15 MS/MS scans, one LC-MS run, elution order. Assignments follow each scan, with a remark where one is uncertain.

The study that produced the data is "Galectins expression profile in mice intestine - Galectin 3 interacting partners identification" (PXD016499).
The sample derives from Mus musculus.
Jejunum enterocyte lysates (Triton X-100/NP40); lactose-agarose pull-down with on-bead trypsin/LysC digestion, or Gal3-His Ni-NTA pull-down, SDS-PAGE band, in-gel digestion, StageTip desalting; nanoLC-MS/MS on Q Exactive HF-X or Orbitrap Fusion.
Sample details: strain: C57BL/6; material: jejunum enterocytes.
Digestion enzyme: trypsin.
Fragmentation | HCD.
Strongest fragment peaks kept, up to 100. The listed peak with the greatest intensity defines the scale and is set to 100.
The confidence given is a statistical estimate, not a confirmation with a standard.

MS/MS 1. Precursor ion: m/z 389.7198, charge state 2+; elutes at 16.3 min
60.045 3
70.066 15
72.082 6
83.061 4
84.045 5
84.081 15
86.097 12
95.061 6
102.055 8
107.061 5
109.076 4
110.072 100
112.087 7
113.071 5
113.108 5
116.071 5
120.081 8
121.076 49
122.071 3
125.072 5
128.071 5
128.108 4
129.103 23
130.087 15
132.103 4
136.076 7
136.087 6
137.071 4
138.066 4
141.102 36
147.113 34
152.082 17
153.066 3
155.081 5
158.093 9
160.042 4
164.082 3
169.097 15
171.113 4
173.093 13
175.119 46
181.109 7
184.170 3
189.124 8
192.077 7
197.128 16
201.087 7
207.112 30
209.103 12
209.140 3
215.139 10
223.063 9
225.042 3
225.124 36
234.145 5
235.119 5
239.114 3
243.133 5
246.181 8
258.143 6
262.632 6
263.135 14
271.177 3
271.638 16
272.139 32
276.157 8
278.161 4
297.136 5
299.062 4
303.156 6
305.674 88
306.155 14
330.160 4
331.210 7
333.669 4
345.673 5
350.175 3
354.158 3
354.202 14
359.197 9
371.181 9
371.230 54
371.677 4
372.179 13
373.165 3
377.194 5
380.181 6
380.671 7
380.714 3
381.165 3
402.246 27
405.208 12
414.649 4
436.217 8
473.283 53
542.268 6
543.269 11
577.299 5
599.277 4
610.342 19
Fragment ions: 175.12 (y1), 331.21 (y3), 402.25 (y4), 473.28 (y5), 610.34 (y6), 305.67 (y6²⁺), 169.10 (b2), 306.16 (b3), 377.19 (b4), 158.09 (y1-NH3), 70.07 (a1), 141.10 (a2), 278.16 (a3), 380.71 (precursor-H2O²⁺), 72.08 (V immonium), 110.07 (H immonium), 112.09 (R-NH3 immonium)
Match: (+26.02)-AAHAAGVR (low, 55%)

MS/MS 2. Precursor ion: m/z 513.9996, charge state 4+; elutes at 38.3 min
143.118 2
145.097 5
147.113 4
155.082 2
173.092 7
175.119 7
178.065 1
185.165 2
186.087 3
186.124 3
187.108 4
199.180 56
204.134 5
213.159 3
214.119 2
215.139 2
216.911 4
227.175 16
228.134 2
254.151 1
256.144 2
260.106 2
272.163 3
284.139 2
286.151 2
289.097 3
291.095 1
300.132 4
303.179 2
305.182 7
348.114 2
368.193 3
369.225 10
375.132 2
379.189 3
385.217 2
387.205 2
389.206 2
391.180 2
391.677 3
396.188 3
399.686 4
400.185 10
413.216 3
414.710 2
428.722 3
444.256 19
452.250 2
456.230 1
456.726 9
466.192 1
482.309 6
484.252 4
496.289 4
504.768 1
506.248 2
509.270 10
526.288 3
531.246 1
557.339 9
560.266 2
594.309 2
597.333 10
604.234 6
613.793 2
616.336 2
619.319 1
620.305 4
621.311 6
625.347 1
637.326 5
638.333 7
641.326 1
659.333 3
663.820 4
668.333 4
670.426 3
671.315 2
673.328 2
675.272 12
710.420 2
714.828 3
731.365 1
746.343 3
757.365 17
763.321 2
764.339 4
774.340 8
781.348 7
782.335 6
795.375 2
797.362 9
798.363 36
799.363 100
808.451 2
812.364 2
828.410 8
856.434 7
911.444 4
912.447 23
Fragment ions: 175.12 (y1), 303.18 (y3), 594.31 (y5), 731.37 (y6), 828.41 (y7), 414.71 (y7²⁺), 613.79 (y10²⁺), 671.32 (y11²⁺), 714.83 (y12²⁺), 526.29 (b5), 625.35 (b6), 911.44 (b16²⁺), 286.15 (y3-NH3)
Match: GGKPWVSDFNHPHYQAGR (high, 90%)

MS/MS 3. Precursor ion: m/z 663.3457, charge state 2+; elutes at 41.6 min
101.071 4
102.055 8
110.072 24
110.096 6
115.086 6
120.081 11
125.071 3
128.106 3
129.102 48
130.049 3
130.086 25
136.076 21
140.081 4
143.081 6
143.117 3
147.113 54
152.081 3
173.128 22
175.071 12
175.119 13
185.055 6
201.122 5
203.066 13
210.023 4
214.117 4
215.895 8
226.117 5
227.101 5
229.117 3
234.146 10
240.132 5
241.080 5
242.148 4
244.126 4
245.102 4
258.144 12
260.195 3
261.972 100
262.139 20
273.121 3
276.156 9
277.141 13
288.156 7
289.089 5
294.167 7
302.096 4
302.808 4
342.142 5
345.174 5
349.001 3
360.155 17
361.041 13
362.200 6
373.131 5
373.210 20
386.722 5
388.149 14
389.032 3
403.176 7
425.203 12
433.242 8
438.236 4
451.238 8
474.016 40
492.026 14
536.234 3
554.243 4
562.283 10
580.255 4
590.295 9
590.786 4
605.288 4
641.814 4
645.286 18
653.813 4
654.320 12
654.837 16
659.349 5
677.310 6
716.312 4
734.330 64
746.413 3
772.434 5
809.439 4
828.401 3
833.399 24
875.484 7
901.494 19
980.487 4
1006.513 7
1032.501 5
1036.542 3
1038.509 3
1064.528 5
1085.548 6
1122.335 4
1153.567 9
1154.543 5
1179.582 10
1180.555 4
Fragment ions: no assignments
Match: no peptide assigned

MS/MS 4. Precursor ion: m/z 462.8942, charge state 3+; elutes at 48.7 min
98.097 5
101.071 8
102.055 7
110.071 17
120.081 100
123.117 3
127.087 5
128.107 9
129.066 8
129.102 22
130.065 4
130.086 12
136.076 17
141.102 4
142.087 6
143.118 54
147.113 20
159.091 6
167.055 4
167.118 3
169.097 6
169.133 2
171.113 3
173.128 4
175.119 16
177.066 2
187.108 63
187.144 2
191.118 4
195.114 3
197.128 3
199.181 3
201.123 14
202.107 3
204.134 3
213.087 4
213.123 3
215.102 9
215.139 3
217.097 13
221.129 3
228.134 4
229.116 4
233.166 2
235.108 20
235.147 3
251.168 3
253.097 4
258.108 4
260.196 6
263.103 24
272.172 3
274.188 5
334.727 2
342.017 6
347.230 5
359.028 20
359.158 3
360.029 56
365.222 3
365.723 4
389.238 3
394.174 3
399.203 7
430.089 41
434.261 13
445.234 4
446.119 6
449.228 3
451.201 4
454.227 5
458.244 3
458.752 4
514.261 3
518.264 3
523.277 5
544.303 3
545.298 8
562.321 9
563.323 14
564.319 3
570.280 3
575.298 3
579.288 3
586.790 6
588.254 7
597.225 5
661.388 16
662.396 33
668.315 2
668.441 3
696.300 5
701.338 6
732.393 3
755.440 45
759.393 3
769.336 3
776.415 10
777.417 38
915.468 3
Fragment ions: 147.11 (y1), 394.17 (y3), 588.25 (y4), 701.34 (y5), 915.47 (y7), 586.79 (y10²⁺), 215.10 (b2), 129.10 (y1-H2O), 130.09 (y1-NH3), 399.20 (y6-NH3²⁺), 449.23 (y7-H2O²⁺), 187.11 (a2), 102.06 (E immonium), 110.07 (H immonium)
Match: DVGAETLLH(+57.02)SC(+57.02)K (moderate, 75%)

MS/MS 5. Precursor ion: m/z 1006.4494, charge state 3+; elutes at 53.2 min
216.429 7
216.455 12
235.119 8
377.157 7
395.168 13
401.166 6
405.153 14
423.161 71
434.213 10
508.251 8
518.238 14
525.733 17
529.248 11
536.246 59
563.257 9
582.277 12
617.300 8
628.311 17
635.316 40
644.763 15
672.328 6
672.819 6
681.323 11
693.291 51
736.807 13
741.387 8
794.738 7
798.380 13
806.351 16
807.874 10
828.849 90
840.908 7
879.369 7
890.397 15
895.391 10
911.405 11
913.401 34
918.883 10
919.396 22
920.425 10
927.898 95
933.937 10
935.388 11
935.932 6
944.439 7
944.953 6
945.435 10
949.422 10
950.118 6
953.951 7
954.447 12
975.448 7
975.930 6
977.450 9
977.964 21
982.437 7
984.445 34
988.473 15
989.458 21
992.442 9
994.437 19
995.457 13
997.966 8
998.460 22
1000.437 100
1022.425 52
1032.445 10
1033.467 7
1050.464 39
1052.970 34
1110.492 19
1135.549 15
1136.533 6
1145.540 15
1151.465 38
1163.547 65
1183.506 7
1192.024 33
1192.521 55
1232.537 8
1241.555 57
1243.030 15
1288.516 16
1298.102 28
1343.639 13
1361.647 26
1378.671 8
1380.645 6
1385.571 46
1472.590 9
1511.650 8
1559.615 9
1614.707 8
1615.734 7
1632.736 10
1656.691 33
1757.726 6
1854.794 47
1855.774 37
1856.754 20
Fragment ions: 434.21 (y3), 563.26 (y4), 806.35 (y6), 935.39 (y7), 1022.43 (y8), 1151.47 (y9), 1288.52 (y10), 644.76 (y10²⁺), 1385.57 (y11), 693.29 (y11²⁺), 1472.59 (y12), 736.81 (y12²⁺), 1559.62 (y13), 1656.69 (y14), 828.85 (y14²⁺), 1757.73 (y15), 879.37 (y15²⁺), 1854.79 (y16), 927.90 (y16²⁺), 984.45 (y17²⁺), 1052.97 (y18²⁺), 1110.49 (y19²⁺), 1192.02 (y20²⁺), 1241.56 (y21²⁺), 1298.10 (y22²⁺), 423.16 (b4), 536.25 (b5), 635.32 (b6), 798.38 (b7), 913.40 (b8), 1050.46 (b9), 525.73 (b9²⁺), 1163.55 (b10), 582.28 (b10²⁺), 1361.65 (b12), 681.32 (b12²⁺), 1632.74 (b15), 933.94 (b17²⁺), 998.46 (b18²⁺), 395.17 (y6-NH3²⁺), 918.88 (y16-H2O²⁺), 919.40 (y16-NH3²⁺), 975.45 (y17-H2O²⁺), 975.93 (y17-NH3²⁺), 1183.51 (y20-NH3²⁺), 1232.54 (y21-H2O²⁺), 405.15 (b4-H2O), 518.24 (b5-H2O), 617.30 (b6-H2O), 895.39 (b8-H2O), 1032.45 (b9-H2O), 1145.54 (b10-H2O), 1343.64 (b12-H2O), 672.33 (b12-H2O²⁺), 807.87 (b15-H2O²⁺), 989.46 (b18-H2O²⁺), 508.25 (a5), 1135.55 (a10), 1000.44 (precursor-H2O³⁺), 235.12 (internal PH), 1192.52 (y20²⁺ 13C)
Match: (+42.01)-EGGHIVYDHLPTPSSPHESENEEC(+57.02)VR (moderate, 65%)

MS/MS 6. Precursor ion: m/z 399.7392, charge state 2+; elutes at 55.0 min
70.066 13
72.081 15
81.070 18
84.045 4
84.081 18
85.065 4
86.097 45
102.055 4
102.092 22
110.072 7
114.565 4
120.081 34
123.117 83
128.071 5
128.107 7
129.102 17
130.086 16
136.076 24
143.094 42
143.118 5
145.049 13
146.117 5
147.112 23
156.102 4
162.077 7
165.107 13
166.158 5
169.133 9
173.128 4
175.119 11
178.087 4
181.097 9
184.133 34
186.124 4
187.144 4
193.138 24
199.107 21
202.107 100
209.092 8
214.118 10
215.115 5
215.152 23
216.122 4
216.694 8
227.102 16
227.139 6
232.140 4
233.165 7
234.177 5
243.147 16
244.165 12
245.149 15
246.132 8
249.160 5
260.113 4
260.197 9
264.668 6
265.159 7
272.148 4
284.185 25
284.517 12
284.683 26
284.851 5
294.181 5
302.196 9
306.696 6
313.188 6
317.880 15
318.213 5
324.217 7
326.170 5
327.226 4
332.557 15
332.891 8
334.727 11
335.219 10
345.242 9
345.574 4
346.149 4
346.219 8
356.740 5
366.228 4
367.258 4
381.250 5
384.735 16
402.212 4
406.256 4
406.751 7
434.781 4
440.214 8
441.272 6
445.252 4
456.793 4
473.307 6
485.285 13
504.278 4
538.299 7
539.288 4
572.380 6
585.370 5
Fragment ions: 147.11 (y1), 260.20 (y2), 473.31 (y4), 572.38 (y5), 227.10 (b2), 326.17 (b3), 440.21 (b4), 539.29 (b5), 129.10 (y1-H2O), 130.09 (y1-NH3), 209.09 (b2-H2O), 128.07 (a1), 199.11 (a2), 72.08 (V immonium), 84.05 (E-H2O immonium), 84.08 (K-NH3 immonium), 86.10 (L/I immonium), 102.06 (E immonium)
Match: (+26.02)-EAVNVLK (low, 50%)

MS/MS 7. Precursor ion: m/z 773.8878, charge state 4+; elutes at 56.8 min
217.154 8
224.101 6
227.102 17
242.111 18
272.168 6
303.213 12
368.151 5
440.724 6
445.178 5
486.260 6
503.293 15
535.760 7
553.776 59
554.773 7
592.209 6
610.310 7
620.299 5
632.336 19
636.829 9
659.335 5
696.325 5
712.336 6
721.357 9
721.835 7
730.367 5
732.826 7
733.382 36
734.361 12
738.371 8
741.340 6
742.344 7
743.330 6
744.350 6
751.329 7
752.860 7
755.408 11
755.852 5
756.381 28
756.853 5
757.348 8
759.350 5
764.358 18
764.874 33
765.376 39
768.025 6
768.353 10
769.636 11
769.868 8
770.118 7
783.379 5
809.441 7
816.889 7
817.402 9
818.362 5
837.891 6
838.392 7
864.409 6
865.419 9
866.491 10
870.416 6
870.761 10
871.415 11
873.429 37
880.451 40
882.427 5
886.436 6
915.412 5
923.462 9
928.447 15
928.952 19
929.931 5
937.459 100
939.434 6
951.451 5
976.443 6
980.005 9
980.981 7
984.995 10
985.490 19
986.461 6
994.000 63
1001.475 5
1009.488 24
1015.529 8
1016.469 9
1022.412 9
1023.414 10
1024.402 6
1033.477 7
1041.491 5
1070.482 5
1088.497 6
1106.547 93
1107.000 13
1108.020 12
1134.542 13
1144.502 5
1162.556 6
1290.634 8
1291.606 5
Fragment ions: 303.21 (y2), 503.29 (y4), 632.34 (y5), 733.38 (y6), 880.45 (y7), 440.72 (y7²⁺), 1009.49 (y8), 1106.55 (y9), 553.78 (y9²⁺), 610.31 (y10²⁺), 870.76 (y22³⁺), 242.11 (b2), 721.36 (b6), 873.43 (b15²⁺), 937.46 (b16²⁺), 994.00 (b17²⁺), 738.37 (b19³⁺), 486.26 (y4-NH3), 224.10 (b2-H2O), 817.40 (b7-H2O), 864.41 (b15-H2O²⁺), 928.45 (b16-H2O²⁺), 928.95 (b16-NH3²⁺), 985.00 (b17-H2O²⁺), 985.49 (b17-NH3²⁺), 769.64 (precursor-NH3⁴⁺), 227.10 (internal PE)
Match: (+42.01)-AQIQHTNQQC(+57.02)GRPLAQLPEFTEAEKR (low, 40%)

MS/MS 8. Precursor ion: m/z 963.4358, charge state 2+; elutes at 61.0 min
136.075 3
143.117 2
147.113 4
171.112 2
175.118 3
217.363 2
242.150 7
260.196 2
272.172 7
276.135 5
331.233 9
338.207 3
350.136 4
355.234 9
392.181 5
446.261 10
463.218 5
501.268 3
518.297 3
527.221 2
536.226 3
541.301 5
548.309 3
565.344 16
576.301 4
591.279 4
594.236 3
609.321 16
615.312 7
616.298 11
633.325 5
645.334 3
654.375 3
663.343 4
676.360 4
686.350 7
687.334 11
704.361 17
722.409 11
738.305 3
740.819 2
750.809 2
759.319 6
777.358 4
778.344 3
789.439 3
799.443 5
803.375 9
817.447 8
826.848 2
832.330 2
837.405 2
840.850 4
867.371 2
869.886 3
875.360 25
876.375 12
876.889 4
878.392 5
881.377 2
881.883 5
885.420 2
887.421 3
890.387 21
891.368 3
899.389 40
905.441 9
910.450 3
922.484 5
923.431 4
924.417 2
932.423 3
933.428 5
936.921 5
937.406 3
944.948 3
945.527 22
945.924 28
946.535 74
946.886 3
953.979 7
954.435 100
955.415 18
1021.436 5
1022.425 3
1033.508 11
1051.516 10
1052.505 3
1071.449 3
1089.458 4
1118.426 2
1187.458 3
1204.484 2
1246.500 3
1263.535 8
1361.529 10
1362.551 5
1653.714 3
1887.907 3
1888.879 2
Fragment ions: 147.11 (y1), 565.34 (y4), 922.48 (y7), 1051.52 (y8), 1204.48 (y9), 740.82 (y11²⁺), 878.39 (y13²⁺), 171.11 (b2), 875.36 (b7), 1246.50 (b10), 1361.53 (b11), 759.32 (b12²⁺), 840.85 (b13²⁺), 890.39 (b14²⁺), 663.34 (y5-NH3), 905.44 (y7-NH3), 1033.51 (y8-H2O), 1187.46 (y9-NH3), 594.24 (y9-NH3²⁺), 750.81 (b12-NH3²⁺), 832.33 (b13-NH3²⁺), 881.38 (b14-H2O²⁺), 881.88 (b14-NH3²⁺), 143.12 (a2), 954.44 (precursor-H2O²⁺), 136.08 (Y immonium)
Match: AVFQYIDENQDRYVK plus a calcium ion in place of two protons (+37.947 Da), site not determined (high, 90%)

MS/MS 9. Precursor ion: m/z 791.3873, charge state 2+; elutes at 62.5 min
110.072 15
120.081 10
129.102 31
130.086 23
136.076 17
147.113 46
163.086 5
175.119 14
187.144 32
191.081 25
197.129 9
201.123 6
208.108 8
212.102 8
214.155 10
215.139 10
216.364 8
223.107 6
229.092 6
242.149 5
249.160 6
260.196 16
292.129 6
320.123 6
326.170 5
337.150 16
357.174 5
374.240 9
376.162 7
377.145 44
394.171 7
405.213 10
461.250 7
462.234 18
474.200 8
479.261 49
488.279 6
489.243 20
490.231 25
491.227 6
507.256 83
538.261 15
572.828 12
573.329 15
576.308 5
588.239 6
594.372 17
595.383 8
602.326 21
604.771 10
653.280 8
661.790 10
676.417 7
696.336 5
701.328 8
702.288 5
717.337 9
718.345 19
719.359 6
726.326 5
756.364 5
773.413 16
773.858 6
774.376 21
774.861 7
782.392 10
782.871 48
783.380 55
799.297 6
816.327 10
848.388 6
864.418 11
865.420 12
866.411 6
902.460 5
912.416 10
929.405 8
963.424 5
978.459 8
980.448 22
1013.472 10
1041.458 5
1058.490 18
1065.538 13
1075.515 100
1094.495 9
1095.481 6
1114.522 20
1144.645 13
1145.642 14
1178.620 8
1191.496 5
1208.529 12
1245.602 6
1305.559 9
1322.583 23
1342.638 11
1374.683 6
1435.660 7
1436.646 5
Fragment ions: no assignments
Match: not identified

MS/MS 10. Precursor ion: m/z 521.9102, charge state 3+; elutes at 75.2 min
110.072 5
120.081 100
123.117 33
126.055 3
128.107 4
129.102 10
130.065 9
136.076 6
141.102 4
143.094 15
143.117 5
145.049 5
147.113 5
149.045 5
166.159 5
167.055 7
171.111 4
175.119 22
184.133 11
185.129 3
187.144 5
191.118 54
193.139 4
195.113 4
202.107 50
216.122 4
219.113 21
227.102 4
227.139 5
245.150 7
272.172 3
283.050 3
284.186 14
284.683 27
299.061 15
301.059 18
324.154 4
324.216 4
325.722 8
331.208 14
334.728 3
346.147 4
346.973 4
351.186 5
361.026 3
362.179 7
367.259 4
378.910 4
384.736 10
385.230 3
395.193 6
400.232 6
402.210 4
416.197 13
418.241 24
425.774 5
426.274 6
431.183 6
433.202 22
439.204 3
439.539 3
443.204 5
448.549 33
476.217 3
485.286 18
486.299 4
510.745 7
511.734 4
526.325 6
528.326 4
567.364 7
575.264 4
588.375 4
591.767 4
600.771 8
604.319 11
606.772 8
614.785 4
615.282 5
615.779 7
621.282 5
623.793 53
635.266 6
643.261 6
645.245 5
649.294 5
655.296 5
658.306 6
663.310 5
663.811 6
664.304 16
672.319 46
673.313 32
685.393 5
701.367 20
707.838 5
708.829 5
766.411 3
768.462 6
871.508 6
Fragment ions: 175.12 (y1), 331.21 (y3), 418.24 (y4), 604.32 (y5), 701.37 (y6), 351.19 (y6²⁺), 476.22 (y8²⁺), 511.73 (y9²⁺), 673.31 (y12²⁺), 708.83 (y13²⁺), 219.11 (b2), 400.23 (y4-H2O), 615.78 (y11-H2O²⁺), 664.30 (y12-H2O²⁺), 191.12 (a2), 324.15 (internal PPE), 395.19 (internal APPE), 645.25 (internal PPEAPE(+23.96)), 120.08 (F immonium)
Match: FAPPEAPEPWSGVR with an aluminium ion in place of three protons (+23.958 Da); the site is not settled (high, 90%)

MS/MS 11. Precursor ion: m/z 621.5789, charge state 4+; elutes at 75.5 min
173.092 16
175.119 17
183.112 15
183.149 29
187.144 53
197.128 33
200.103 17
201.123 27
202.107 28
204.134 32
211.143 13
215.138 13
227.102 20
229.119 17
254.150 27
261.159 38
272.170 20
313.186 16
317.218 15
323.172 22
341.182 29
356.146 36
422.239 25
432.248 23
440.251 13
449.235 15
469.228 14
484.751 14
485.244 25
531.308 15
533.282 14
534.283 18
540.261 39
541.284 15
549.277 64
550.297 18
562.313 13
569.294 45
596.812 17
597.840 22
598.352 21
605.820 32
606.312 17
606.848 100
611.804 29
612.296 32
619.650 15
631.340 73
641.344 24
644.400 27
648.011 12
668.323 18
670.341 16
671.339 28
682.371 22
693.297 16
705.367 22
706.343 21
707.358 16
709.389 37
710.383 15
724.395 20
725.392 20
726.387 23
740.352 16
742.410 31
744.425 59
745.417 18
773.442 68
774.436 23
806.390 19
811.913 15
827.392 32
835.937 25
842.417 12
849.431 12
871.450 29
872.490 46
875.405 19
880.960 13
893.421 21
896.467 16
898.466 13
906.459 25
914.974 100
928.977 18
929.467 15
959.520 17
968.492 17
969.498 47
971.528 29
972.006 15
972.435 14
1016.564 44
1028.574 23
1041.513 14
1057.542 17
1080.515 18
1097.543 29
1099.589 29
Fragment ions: no assignments
Match: not identified

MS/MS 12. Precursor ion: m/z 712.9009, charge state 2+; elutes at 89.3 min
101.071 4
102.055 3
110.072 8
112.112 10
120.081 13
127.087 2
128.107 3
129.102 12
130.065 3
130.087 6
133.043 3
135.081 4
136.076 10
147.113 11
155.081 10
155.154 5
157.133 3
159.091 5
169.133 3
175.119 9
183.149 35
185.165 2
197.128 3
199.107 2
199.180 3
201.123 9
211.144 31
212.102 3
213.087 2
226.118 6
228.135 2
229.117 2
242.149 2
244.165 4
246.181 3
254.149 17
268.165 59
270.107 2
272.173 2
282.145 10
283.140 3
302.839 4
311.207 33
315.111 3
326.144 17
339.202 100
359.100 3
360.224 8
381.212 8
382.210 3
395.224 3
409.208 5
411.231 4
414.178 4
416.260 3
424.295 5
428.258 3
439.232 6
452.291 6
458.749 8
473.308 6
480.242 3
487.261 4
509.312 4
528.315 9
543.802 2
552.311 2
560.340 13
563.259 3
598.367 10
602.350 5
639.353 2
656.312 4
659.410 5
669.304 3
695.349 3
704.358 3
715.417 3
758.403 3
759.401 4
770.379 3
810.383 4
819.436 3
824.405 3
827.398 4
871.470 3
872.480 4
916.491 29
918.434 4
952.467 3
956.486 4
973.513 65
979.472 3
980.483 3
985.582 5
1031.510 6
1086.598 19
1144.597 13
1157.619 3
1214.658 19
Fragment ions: 147.11 (y1), 246.18 (y2), 360.22 (y3), 473.31 (y4), 560.34 (y5), 659.41 (y6), 819.44 (y7), 916.49 (y8), 458.75 (y8²⁺), 973.51 (y9), 487.26 (y9²⁺), 1086.60 (y10), 543.80 (y10²⁺), 1214.66 (y12), 211.14 (b2), 268.17 (b3), 339.20 (b4), 452.29 (b5), 509.31 (b6), 129.10 (y1-H2O), 130.09 (y1-NH3), 956.49 (y9-NH3), 112.11 (a1), 183.15 (a2), 311.21 (a4), 424.30 (a5), 127.09 (internal GP-CO), 155.08 (internal GP), 201.12 (internal SL), 228.14 (internal LN), 242.15 (internal GAI), 315.11 (internal GPC(+57.02)), 414.18 (internal GPC(+57.02)V), 133.04 (C(cam) immonium)
Match: (+26.02)-IAGAIGPC(+57.02)VSLNVK (high, 90%)

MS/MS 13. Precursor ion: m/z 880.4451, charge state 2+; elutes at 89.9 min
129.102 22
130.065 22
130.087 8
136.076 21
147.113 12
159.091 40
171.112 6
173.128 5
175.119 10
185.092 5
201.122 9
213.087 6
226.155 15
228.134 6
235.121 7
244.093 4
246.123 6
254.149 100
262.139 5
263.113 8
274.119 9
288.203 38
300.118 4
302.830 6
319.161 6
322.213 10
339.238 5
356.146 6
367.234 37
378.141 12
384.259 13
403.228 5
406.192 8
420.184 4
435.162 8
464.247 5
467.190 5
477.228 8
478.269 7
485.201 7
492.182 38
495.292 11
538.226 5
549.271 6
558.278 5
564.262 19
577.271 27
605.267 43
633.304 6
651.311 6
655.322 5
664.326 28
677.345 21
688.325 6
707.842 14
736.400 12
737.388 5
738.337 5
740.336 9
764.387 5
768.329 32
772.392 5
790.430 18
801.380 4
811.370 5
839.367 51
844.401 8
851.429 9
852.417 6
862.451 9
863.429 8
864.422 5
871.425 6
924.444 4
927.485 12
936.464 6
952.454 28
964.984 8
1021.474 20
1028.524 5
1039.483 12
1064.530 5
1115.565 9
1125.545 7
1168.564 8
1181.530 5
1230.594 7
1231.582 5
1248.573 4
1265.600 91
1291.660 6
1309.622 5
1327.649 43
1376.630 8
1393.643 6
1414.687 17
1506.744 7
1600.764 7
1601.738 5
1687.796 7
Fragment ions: 175.12 (y1), 288.20 (y2), 403.23 (y3), 736.40 (y6), 851.43 (y7), 1265.60 (y11), 633.30 (y11²⁺), 1506.74 (y13), 254.15 (b2), 367.23 (b3), 495.29 (b4), 1248.57 (y11-NH3), 1376.63 (y12-NH3), 688.33 (y12-H2O²⁺), 478.27 (b4-NH3), 226.16 (a2), 339.24 (a3), 136.08 (Y immonium)
Match: (+26.02)-LNIQPSETDYAVDIR (high, 85%)

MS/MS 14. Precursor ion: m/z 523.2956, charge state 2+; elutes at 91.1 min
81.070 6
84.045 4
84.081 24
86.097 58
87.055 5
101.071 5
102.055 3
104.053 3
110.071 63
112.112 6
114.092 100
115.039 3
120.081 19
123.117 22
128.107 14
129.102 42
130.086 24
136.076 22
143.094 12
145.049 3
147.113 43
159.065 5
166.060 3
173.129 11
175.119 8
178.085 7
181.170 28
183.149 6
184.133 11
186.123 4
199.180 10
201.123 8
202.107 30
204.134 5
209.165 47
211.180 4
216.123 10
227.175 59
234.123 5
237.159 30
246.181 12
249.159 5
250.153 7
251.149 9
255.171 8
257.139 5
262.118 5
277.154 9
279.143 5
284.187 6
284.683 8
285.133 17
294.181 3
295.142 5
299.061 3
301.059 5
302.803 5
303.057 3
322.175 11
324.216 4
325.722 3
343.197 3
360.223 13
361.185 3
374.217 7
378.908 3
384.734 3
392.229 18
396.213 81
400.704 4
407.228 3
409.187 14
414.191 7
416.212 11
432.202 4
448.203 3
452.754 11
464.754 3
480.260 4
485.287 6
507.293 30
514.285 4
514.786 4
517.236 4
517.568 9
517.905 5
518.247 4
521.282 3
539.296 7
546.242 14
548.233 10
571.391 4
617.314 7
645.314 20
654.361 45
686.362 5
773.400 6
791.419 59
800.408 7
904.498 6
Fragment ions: 147.11 (y1), 246.18 (y2), 360.22 (y3), 507.29 (y4), 654.36 (y5), 791.42 (y6), 396.21 (y6²⁺), 904.50 (y7), 452.75 (y7²⁺), 255.17 (b2), 392.23 (b3), 539.30 (b4), 686.36 (b5), 800.41 (b6), 400.70 (b6²⁺), 129.10 (y1-H2O), 130.09 (y1-NH3), 343.20 (y3-NH3), 237.16 (b2-H2O), 374.22 (b3-H2O), 521.28 (b4-H2O), 114.09 (a1), 227.18 (a2), 514.29 (precursor-H2O²⁺), 514.79 (precursor-NH3²⁺), 234.12 (internal FN-CO), 251.15 (internal LH), 257.14 (internal HF-CO), 262.12 (internal FN), 285.13 (internal HF), 295.14 (internal FF), 361.19 (internal FNV), 409.19 (internal FFN), 432.20 (internal HFF), 546.24 (internal HFFN), 84.08 (K-NH3 immonium), 86.10 (L/I immonium), 87.06 (N immonium), 110.07 (H immonium), 120.08 (F immonium)
Match: (+42.01)-VLHFFNVK (moderate, 80%)

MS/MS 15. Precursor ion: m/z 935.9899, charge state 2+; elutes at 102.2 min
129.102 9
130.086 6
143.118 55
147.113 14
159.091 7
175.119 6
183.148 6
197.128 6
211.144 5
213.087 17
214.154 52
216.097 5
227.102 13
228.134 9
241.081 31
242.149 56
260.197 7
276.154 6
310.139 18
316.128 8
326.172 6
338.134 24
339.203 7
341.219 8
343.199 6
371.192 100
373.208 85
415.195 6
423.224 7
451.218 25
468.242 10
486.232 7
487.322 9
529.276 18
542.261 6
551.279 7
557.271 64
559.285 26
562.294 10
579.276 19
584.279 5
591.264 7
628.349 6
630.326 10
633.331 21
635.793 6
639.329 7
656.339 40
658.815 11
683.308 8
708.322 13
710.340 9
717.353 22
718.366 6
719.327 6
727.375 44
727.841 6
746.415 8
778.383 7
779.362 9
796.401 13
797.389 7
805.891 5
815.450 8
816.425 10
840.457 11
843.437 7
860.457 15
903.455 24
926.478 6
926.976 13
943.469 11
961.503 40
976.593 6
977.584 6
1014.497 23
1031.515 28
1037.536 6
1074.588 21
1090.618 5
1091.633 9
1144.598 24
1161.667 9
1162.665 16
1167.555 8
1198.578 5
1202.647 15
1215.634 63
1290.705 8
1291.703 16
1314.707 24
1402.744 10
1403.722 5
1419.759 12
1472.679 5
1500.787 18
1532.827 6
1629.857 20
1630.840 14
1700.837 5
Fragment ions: 147.11 (y1), 276.15 (y2), 373.21 (y3), 559.29 (y4), 630.33 (y5), 717.35 (y6), 816.43 (y7), 903.46 (y8), 1031.52 (y9), 1144.60 (y10), 1215.63 (y11), 1314.71 (y12), 1500.79 (y13), 242.15 (b2), 371.19 (b3), 557.27 (b4), 656.34 (b5), 727.38 (b6), 840.46 (b7), 129.10 (y1-H2O), 130.09 (y1-NH3), 542.26 (y4-NH3), 1037.54 (b9-H2O), 143.12 (a1), 214.15 (a2), 343.20 (a3), 529.28 (a4), 926.98 (precursor-H2O²⁺), 216.10 (internal QS), 227.10 (internal PE), 316.13 (internal EW), 415.20 (internal EWV), 486.23 (internal AEWV), 159.09 (W immonium)
Match: (+57.02)-LAEWVAIQSVSAWPEK (moderate, 75%)